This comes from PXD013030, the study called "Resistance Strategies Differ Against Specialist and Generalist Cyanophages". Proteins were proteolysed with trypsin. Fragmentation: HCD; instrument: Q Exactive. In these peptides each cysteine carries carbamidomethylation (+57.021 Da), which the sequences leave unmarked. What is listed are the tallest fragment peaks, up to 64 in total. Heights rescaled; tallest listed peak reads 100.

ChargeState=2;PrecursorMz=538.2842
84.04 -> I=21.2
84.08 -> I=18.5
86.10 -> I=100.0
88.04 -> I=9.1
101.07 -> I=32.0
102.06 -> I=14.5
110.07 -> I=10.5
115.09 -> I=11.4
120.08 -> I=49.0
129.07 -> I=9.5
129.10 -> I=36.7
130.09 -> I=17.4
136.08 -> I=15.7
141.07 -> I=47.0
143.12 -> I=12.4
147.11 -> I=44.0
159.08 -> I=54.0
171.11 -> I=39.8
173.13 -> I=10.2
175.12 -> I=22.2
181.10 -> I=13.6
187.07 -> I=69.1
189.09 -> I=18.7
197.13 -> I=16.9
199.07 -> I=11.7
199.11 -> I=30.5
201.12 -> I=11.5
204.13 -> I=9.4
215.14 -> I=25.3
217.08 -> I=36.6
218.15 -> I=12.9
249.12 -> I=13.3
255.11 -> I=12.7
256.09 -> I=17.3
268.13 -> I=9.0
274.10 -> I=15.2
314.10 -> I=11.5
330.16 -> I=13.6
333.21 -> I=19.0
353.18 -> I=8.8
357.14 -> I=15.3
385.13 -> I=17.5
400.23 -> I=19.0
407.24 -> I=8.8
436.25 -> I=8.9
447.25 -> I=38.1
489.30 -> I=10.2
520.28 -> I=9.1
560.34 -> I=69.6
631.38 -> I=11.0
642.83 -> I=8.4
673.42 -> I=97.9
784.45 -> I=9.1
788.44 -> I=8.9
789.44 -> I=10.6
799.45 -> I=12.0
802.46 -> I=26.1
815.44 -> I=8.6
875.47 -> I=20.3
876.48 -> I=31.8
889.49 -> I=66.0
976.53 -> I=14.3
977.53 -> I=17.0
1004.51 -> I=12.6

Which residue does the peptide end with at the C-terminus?
K (lysine).

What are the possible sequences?
ADSELLNSVK, secure, 99%

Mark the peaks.
147.11: y1
333.21: y3
447.25: y4
560.34: y5
673.42: y6
802.46: y7
889.49: y8
187.07: b2
274.10: b3
129.10: y1-H2O
130.09: y1-NH3
784.45: y7-H2O
436.25: y8-H2O 2+
256.09: b3-H2O
385.13: b4-H2O
159.08: a2
189.09: SE-CO internal
199.07: SE-H2O internal
217.08: SE internal
330.16: SEL internal
84.04: E-H2O immonium
84.08: K-NH3 immonium
86.10: L/I immonium
88.04: D immonium
102.06: E immonium

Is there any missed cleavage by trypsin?
No.

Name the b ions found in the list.
b2 and b3.